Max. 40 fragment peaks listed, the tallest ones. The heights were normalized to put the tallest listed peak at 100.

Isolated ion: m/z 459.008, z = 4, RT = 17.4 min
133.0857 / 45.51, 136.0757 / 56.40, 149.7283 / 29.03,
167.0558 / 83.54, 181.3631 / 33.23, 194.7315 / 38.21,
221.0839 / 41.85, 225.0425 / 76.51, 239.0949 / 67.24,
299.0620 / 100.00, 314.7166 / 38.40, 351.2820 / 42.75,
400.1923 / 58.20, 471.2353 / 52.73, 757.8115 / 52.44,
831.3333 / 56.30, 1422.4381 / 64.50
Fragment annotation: 400.1923 b3 | 471.2353 b4 | 136.0757 imm Y
Potential peptides:
1. RNEAYIGVLIDDLITK: 0.60
2. none of these: 0.40
Observed mass: 1832.003 Da

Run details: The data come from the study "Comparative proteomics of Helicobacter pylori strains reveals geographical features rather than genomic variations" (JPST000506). Recorded for this sample: organism: Helicobacter pylori. Proteins were digested with trypsin.